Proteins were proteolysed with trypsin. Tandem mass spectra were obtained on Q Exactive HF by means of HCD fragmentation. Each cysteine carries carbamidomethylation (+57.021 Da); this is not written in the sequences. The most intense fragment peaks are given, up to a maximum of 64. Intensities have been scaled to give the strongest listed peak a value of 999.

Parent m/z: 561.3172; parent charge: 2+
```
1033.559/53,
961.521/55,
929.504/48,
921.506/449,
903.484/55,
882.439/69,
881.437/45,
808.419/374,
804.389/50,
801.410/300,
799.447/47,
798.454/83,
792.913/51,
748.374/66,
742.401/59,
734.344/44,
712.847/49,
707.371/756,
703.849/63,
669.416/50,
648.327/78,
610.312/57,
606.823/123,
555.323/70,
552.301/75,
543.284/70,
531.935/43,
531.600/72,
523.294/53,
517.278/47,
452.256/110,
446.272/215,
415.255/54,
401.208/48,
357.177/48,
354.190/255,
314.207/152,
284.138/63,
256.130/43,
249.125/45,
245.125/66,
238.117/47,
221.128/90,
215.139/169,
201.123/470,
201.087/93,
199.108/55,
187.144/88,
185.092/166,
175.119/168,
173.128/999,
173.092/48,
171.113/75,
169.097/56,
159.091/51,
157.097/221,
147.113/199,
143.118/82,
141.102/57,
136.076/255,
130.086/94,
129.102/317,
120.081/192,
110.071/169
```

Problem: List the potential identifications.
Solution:
#1 SILTPSFSAAK, strong, 90%

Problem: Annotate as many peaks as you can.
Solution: 120.081 immonium F | 129.102 y1-H2O+ | 130.086 y1-NH3+ | 147.113 y1+ | 157.097 internal PS-CO | 171.113 internal TP-CO | 173.128 a2+ | 185.092 internal PS | 187.144 internal LT-CO | 199.108 internal TP | 201.123 b2+ | 215.139 internal LT | 314.207 b3+ | 354.190 y7++ | 415.255 b4+ | 707.371 y7+ | 808.419 y8+ | 903.484 y9-H2O+ | 921.506 y9+

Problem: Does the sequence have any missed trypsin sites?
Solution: Zero.

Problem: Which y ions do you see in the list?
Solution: y1, y7, y8 and y9.

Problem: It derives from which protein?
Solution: Thromboxane-A synthase (F2P81_007297, A0A6A4T970), residues 146 to 156 (not unique: other genes encoding it, 1).

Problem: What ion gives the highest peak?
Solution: The signal at m/z 173.128 is annotated a2+: the first 2 residues (SI), charge 1+, minus CO.